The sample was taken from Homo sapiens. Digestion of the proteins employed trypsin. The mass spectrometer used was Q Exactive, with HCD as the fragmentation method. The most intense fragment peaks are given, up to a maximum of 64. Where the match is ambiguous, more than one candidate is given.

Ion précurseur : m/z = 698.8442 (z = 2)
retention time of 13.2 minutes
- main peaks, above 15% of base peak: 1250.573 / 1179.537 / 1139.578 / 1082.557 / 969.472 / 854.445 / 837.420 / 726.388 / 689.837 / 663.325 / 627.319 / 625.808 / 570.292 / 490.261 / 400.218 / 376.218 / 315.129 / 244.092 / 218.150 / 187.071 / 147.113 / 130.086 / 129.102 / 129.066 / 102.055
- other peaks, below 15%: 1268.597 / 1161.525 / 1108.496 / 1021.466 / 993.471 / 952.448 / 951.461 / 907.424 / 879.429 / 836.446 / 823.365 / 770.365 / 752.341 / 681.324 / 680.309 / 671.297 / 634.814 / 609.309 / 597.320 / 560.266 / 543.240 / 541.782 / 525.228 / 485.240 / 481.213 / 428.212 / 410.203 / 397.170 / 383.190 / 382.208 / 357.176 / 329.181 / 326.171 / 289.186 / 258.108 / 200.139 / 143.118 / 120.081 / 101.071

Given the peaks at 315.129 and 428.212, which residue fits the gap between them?
Measured gap 113.083 versus residue mass 113.084: a match to leucine or isoleucine (L/I).

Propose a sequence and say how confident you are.
AGEGLDQVHNSAAK
Confidence: confident

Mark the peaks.
147.113 (y1 +K) | 218.150 (y2 +A) | 289.186 (y3 +A) | 376.218 (y4 +S) | 490.261 (y5 +N) | 627.319 (y6 +H) | 726.388 (y7 +V) | 854.445 (y8 +Q) | 969.472 (y9 +D) | 485.240 (y9++) | 1082.557 (y10 +L) | 541.782 (y10++) | 1139.578 (y11 +G) | 570.292 (y11++) | 634.814 (y12++ +E) | 663.325 (y13++ +G) | 129.066 (b2 +AG) | 258.108 (b3 +E) | 315.129 (b4 +G) | 428.212 (b5 +L) | 543.240 (b6 +D) | 671.297 (b7 +Q) | 770.365 (b8 +V) | 907.424 (b9 +H) | 1021.466 (b10 +N) | 1108.496 (b11 +S) | 1179.537 (b12 +A) | 1250.573 (b13 +A) | 129.102 (y1-H2O) | 130.086 (y1-NH3) | 200.139 (y2-H2O) | 609.309 (y6-H2O) | 837.420 (y8-NH3) | 951.461 (y9-H2O) | 952.448 (y9-NH3) | 625.808 (y12-H2O++) | 410.203 (b5-H2O) | 525.228 (b6-H2O) | 1161.525 (b12-H2O) | 101.071 (a2) | 400.218 (a5) | 879.429 (a9) | 993.471 (a10) | 689.837 (precursor-H2O++) | 187.071 (internal-GE) | 244.092 (internal-DQ) | 357.176 (internal-LDQ) | 102.055 (E immonium)

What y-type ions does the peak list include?
y1, y2, y3, y4, y5, y6, y7, y8, y9, y10, y11, y12 and y13.

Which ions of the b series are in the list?
b2, b3, b4, b5, b6, b7, b8, b9, b10, b11, b12 and b13.